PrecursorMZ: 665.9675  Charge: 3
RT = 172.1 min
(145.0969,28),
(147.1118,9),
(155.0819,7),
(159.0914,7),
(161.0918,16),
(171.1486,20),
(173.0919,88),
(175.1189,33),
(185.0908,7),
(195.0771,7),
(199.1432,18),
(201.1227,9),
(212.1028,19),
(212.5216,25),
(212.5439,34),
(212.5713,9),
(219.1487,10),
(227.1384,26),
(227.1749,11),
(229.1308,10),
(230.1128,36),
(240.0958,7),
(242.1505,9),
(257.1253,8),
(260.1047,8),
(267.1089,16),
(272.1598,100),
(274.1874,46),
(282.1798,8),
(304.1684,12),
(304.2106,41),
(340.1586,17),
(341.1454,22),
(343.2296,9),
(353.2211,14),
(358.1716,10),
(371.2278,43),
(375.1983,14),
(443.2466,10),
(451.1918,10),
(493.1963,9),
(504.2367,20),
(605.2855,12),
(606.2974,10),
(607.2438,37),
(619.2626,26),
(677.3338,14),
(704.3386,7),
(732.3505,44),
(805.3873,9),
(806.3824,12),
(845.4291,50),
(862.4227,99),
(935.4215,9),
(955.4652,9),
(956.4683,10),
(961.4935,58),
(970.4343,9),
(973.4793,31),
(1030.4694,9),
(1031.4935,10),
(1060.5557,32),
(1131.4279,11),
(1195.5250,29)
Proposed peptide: HEPENPPPYEEAMNVSR 0.90
PTMs: none
Precursor mass error: +0.7 ppm
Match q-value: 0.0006
Measured neutral mass: 1994.881 Da
Fragment annotation: 175.1189 -> y1, 229.1308 -> y4-H2O++, 267.1089 -> b2, 493.1963 -> b4, 606.2974 -> y5, 607.2438 -> b5, 677.3338 -> y6, 806.3824 -> y7, 935.4215 -> y8, 1195.5250 -> y10

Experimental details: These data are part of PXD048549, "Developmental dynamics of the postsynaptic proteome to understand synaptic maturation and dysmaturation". The study covers Callithrix jacchus and Mus musculus. Experimental condition: health: normal; time: adult; extract: postsynaptic density fraction. Digestion of the proteins employed trypsin. Instrument = Q Exactive HF-X; fragmentation = HCD.